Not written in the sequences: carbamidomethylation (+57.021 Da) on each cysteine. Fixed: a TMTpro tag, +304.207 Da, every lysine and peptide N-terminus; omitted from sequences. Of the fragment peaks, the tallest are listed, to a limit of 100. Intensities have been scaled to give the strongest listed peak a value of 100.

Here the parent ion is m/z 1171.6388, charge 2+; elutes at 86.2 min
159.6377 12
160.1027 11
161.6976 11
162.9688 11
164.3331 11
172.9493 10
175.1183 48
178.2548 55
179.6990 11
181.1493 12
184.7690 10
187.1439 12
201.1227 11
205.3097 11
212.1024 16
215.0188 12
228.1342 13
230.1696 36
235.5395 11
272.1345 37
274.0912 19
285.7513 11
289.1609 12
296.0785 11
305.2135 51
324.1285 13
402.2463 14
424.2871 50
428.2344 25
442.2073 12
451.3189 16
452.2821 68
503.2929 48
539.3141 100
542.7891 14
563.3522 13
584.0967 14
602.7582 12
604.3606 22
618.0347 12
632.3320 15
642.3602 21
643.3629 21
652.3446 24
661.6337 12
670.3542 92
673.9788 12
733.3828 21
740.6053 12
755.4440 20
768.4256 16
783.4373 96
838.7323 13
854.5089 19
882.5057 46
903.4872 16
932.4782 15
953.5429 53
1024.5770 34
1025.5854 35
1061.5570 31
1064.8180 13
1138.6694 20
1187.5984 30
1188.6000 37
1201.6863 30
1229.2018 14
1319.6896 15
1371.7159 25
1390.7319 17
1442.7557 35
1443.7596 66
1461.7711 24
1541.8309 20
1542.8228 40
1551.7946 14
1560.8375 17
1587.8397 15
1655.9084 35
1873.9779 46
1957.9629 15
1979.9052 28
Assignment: FSM(+15.99)LVAAIQSAGLTETLNR
Certainty: 0.99
Calculated monoisotopic mass: 2341.2636 Da | Precursor mass error: -0.2 ppm | Bond coverage: 10 of 18 | Species: Homo sapiens | Observed mass: 2341.263 Da | Order not shown by the fragments: M3-Q9, S10-A11, G12-L13
Peak labels:
- 539.3141: b2
- 452.2821: b1
- 305.2135: whole tag
- 424.2871: a1
- 175.1183: y1
- 503.2929: y4
- 1873.9779: y18-NH3
- 272.1345: y2-NH3
- 1061.5570: y10
- 733.3828: y6
- 903.4872: y8
- 632.3320: y5
- 402.2463: y3
- 289.1609: y2

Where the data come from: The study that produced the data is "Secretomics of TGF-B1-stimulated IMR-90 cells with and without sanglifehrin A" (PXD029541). Species: Homo sapiens. Experimental condition: strain: IMR-90; material: lung fibroblast culture supernatant (secretome); method: TMT multiplexed, Orbitrap Fusion Lumos; extract: tryptic peptides. enzyme=trypsin.